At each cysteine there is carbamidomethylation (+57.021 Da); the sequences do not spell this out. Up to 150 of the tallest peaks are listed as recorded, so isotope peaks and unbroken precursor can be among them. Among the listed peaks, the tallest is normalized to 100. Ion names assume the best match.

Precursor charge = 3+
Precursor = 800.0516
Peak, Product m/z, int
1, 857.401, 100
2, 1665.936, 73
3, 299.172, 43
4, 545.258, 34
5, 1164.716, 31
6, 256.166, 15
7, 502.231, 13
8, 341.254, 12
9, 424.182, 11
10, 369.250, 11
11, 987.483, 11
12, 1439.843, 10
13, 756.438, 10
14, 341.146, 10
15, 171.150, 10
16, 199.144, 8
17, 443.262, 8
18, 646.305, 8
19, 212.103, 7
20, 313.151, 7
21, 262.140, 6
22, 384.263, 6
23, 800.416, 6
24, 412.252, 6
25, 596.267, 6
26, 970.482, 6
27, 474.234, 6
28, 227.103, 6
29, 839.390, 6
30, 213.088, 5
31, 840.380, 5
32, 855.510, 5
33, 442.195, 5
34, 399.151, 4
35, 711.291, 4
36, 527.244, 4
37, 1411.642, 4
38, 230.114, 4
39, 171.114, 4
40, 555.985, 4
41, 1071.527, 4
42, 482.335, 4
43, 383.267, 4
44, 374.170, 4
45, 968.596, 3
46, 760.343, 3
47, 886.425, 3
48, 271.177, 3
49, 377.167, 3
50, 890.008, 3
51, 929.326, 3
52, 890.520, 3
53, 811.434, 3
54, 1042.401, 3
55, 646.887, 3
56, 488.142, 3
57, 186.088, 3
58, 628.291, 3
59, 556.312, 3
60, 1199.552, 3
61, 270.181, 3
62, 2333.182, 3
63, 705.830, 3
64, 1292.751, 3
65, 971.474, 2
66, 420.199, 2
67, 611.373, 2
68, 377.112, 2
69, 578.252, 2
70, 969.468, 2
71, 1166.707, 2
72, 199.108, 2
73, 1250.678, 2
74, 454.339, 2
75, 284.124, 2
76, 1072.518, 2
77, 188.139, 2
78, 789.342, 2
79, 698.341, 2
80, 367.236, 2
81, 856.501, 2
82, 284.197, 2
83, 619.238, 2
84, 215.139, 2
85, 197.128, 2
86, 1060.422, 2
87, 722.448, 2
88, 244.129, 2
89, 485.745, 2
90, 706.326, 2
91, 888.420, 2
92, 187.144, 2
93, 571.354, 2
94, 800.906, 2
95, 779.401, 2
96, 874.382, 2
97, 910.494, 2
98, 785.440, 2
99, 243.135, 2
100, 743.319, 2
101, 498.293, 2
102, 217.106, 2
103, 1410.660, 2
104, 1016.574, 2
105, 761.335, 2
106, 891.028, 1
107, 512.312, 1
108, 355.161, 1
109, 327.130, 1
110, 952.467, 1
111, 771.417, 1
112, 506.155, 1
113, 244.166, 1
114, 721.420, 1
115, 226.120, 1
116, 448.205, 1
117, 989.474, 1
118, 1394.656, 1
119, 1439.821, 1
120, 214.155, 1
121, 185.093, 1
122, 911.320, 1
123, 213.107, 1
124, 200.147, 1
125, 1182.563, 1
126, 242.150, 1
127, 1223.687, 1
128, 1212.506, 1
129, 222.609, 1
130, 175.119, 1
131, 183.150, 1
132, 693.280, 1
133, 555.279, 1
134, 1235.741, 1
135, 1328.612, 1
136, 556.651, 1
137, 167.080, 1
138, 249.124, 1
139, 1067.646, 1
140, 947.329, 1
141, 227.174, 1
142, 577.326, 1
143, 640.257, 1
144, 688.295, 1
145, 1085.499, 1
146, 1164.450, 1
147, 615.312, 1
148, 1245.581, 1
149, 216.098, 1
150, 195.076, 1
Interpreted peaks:
* 262.14 = y2
* 377.17 = y3
* 448.21 = y4
* 545.26 = y5
* 646.31 = y6
* 760.34 = y7
* 857.40 = y8
* 970.48 = y9
* 485.75 = y9++
* 1071.53 = y10
* 199.14 = b2
* 256.17 = b3
* 369.25 = b4
* 482.34 = b5
* 611.37 = b6
* 987.48 = b9
* 1199.55 = b11
* 244.13 = y2-H2O
* 527.24 = y5-H2O
* 628.29 = y6-H2O
* 743.32 = y7-NH3
* 839.39 = y8-H2O
* 840.38 = y8-NH3
* 420.20 = y8-H2O++
* 952.47 = y9-H2O
* 1182.56 = y11-NH3
* 1394.66 = y13-NH3
* 969.47 = b9-H2O
* 1410.66 = b13-H2O
* 1411.64 = b13-NH3
* 171.15 = a2
* 341.25 = a4
* 454.34 = a5
* 270.18 = int. VGI
* 284.12 = int. PAD
* 284.20 = int. GII
* 313.15 = int. PNT
* 341.15 = int. PDQ
* 377.11 = int. CDT
* 383.27 = int. VGII
* 399.15 = int. PADD
* 442.20 = int. TPDQ
* 506.16 = int. ECDT
* 555.28 = int. PDQTL
* 596.27 = int. PNTPAD
* 200.15 = b2 isotope
Rank 1: VVGIIECDTPDQTLPNTPADDK [near certain]
Chemical formula: C101H164N26O39S; Calculated monoisotopic mass: 2397.1370 Da; Mass error: -1.7 ppm; Intensity explained: 45%; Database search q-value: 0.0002; From protein: Acetyl-CoA hydrolase (SMACR_09176, A0A8S8ZFY2); Species: Sordaria macrospora; Order not shown by the fragments: C7-T9, P10-D11, D21-K22

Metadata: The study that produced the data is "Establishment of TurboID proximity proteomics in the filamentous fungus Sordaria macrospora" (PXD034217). The sample is from Sordaria macrospora. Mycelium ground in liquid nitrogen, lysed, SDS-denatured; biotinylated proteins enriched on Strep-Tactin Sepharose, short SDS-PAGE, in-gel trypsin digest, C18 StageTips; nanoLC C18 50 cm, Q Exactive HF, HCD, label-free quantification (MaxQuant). Peptides were generated by digestion with trypsin. Measurements were performed with Q Exactive HF as the instrument. The software merged each recognised isotope cluster into one peak at charge 1.